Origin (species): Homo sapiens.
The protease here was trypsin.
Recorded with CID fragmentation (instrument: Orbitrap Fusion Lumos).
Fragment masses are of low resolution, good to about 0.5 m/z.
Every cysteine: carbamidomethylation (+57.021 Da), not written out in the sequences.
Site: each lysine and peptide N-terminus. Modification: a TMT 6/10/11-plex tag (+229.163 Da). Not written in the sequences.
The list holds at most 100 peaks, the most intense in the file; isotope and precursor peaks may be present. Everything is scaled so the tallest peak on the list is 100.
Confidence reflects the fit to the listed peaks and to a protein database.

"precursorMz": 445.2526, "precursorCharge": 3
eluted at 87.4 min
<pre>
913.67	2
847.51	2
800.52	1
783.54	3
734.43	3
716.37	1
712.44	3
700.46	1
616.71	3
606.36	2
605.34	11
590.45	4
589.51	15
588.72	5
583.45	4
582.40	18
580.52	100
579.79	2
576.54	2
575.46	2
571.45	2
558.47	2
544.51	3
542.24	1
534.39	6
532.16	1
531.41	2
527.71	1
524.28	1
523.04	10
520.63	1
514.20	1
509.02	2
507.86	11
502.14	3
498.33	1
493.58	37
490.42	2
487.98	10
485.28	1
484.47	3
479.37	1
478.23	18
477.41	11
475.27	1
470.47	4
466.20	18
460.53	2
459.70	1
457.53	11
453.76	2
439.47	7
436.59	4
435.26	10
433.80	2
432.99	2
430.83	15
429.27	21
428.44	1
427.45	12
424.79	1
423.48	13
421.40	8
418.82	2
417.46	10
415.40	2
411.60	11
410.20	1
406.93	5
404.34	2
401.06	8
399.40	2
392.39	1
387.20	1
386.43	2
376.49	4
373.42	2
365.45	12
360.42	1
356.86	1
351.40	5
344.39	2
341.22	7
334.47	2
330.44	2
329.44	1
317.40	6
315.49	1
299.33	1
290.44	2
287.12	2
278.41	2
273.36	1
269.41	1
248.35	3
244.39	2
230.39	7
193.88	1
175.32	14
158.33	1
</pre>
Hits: {"RTIEALMDR": "99%"}
Formula: C53[13C]4H101N16[15N]O17S
Calculated mass: 1332.7387 Da
Error: -2.0 ppm
Share of listed intensity explained: 36%
Cleavages seen: 6 of 8
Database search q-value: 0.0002
Organism: Homo sapiens
Precursor neutral mass: 1332.736 Da
Order not shown by the fragments: R1-I3
Peak labels:
175.32	y1
290.44	y2
365.45	b4++
401.06	b5++
421.40	y3
457.53	b6++
470.47	b2-NH3
523.04	b7++
534.39	y4
580.52	b8++
582.40	b3-H2O
605.34	y5
606.36	y5 iso1
734.43	y6